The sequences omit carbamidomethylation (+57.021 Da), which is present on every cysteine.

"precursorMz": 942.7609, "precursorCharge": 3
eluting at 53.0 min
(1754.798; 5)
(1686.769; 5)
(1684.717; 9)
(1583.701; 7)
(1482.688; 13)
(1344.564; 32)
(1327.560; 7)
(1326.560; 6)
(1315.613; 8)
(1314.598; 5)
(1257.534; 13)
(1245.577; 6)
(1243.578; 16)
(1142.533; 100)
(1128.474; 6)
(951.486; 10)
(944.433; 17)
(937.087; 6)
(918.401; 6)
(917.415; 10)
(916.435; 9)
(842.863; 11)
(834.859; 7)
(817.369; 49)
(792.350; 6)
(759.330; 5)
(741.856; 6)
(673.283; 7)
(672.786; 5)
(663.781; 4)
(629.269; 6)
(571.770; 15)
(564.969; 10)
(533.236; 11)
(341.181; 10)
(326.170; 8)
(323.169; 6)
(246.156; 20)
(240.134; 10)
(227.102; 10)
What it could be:
* DSSSRPETGPNESPAATPEVPTEEDAR, 90%
Chemical formula: C114H180N34O50
Mass error: +0.7 ppm
Share of listed intensity explained: 71%
Precursor neutral mass: 2825.261 Da
Order not fixed by the main ion series: D1-R5, P6-E7, T8-E12, P14-A16, P18-E19, P21-D25, A26-R27
Fragment matches: 246.16 y2 | 817.37 y7 | 916.44 y8 | 1142.53 y10 | 571.77 y10^2 | 1243.58 y11 | 741.86 y14^2 | 533.24 b5 | 759.33 b7 | 1257.53 b12 | 629.27 b12^2 | 1344.56 b13 | 672.79 b13^2 | 1583.70 b16 | 792.35 b16^2 | 663.78 b13-H2O^2 | 937.09 precursor-NH3^3 | 227.10 int PE | 240.13 int PAA | 326.17 int PEV | 341.18 int PAAT | 673.28 b13^2 iso1

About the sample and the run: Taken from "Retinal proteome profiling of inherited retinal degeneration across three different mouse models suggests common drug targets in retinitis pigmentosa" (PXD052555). Taxon: Mus musculus. Retinal proteomes of inherited retinal degeneration mouse models were compared with age- and sex-matched wild-type mice to find shared disease pathways and possible drug targets in retinitis pigmentosa. This set holds the rd10 cohort reared in darkness to postnatal day 28, then moved to cyclic light and sampled at postnatal day 38, with 6 rd10 and 6 wild-type retinas analysed by data-dependent acquisition. Sample details: material: retina; genotype: wild type; health: healthy; time: postnatal day 38; setting: dark rearing to postnatal day 28, then cyclic light rearing for 9 days; sex: female. Proteolysis: trypsin. Instrument: Q Exactive; fragmentation: HCD.